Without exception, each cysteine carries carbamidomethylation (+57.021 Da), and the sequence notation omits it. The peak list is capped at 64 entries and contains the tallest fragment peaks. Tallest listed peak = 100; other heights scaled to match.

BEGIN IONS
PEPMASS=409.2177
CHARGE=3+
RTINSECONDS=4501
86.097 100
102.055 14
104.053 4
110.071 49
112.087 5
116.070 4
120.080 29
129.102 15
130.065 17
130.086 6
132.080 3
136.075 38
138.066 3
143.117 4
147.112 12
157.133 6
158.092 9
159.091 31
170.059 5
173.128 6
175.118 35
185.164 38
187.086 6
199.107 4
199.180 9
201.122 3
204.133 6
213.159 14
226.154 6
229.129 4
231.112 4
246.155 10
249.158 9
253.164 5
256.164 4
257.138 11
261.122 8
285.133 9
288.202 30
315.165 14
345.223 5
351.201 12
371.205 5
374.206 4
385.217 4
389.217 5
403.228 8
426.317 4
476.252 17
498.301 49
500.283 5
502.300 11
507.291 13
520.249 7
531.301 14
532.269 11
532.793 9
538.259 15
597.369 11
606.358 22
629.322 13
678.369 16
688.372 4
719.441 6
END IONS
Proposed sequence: KPYIWEYAR
Reliability: 99%
Monoisotopic mass: 1224.6291 Da; Error: +1.7 ppm; Explained intensity: 36%; Taxon: Sparus aurata; Measured neutral mass: 1224.631 Da; Residues whose order the peaks leave open: K1-P2, E6-Y7
Explained peaks:
m/z 86.097: imm. L/I
m/z 102.055: imm. E
m/z 112.087: imm. R-NH3
m/z 136.075: imm. Y
m/z 158.092: y1-NH3
m/z 159.091: imm. W
m/z 175.118: y1
m/z 226.154: b2
m/z 229.129: y2-NH3
m/z 246.155: y2
m/z 261.122: y4-NH3^2
m/z 371.205: b3-H2O
m/z 374.206: PYI internal
m/z 389.217: b3
m/z 502.300: b4
m/z 520.249: y4-H2O
m/z 538.259: y4
m/z 688.372: b5

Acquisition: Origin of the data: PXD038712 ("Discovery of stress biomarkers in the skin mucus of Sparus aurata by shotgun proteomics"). Source species: Sparus aurata. Experimental condition: material: skin mucus; treatment: hypoxia. Digestion enzyme: trypsin. Source instrument: Q Exactive.